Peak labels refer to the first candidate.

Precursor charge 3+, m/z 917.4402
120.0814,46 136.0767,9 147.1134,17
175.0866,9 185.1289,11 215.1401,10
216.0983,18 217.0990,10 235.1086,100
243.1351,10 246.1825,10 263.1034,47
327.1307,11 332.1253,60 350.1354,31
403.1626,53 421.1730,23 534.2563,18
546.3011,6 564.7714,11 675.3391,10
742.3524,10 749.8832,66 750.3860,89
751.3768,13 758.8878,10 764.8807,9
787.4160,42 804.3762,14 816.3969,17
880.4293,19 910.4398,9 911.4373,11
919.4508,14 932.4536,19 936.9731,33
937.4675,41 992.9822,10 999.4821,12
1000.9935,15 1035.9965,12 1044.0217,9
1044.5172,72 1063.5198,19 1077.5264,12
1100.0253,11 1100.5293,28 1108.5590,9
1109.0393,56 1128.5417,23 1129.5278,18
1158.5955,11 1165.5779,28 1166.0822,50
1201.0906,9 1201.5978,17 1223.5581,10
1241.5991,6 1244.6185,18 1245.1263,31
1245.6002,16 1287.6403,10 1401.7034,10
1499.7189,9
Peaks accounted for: 147.1134 -> y_1; 546.3011 -> y_4; 675.3391 -> y_5; 804.3762 -> y_6; 932.4536 -> y_7; 1287.6403 -> y_10; 758.8878 -> y_12(2+); 816.3969 -> y_13(2+); 880.4293 -> y_14(2+); 936.9731 -> y_15(2+); 1000.9935 -> y_16(2+); 1044.5172 -> y_17(2+); 1109.0393 -> y_18(2+); 1165.5779 -> y_19(2+); 1201.0906 -> y_20(2+); 1244.6185 -> y_21(2+); 263.1034 -> b_2; 350.1354 -> b_3; 421.1730 -> b_4; 534.2563 -> b_5; 1499.7189 -> y_12-NH3; 749.8832 -> y_12-H2O(2+); 1035.9965 -> y_17-NH3(2+); 1100.0253 -> y_18-H2O(2+); 1100.5293 -> y_18-NH3(2+); 332.1253 -> b_3-H2O; 403.1626 -> b_4-H2O; 235.1086 -> a_2; 911.4373 -> prec-H2O(3+); 185.1289 -> internal-AL; 215.1401 -> internal-LE-CO; 216.0983 -> internal-SQ; 243.1351 -> internal-LE; 120.0814 -> imm(F); 750.3860 -> y_12-H2O(2+) isotope; 937.4675 -> y_15(2+) isotope; 1166.0822 -> y_19(2+) isotope; 1201.5978 -> y_20(2+) isotope; 1245.1263 -> y_21(2+) isotope
Plausible peptides:
1. DFSALESQLQDTQELLQEENRQ[Deamidated]K | fair
2. DFSALESQLQDTQELLQEEN[Deamidated]RQK | speculative
The site of the modification is ambiguous.
Neutral mass: 2749.299 Da

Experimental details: Taxon: Homo sapiens. Experimental condition: material: cells; extract: HLA class I bound peptides (immunoprecipitation); fraction: SCX fraction 2. Tandem mass spectra were obtained by HCD.